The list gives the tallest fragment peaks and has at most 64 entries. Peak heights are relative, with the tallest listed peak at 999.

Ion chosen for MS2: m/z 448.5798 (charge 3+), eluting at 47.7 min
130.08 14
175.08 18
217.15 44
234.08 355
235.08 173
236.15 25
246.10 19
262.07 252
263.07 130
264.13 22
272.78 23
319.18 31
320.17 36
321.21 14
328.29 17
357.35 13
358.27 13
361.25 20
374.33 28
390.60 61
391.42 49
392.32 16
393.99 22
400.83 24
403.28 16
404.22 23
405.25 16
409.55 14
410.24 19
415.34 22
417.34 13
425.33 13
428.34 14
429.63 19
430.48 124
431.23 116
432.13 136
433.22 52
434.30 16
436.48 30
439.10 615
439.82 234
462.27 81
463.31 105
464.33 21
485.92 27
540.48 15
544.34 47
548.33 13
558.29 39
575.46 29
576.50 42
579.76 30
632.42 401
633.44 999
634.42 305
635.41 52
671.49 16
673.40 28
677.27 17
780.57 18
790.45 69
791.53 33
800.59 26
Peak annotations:
- y5++, 272.78
- y3, 374.33
- y7++, 393.99
- b8++, 400.83
- b6, 558.29
- y11++, 579.76
- y6, 673.40
- b8, 800.59
Leading candidate: GQATSIIEVAQAR
ID confidence: fairly confident
Calculated mass: 1342.7205 Da
Precursor mass error: -2.2 ppm
Share of listed intensity explained: 4%
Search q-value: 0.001
Neutral mass: 1342.718 Da
Order not shown by the fragments: G1-Q2, A3-I6, V9-A10, Q11-R13

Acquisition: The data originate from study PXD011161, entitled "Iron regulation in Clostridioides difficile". The sample material stems from Clostridioides difficile 050-P50-2011. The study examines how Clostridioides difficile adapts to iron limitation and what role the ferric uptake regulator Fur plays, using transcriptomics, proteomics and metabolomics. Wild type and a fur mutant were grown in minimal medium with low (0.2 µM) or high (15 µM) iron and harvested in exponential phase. Sample details: material: cells (cytoplasmic proteome); genotype: wild type; treatment: high iron; dose: 15 µM iron; time: exponential growth phase; medium: Clostridium difficile minimal medium (CDMM). Peptides were produced with trypsin as the protease. Tandem mass spectra were obtained on LTQ Orbitrap Elite by means of CID fragmentation. Fragment masses are of low resolution, good to about 0.5 m/z.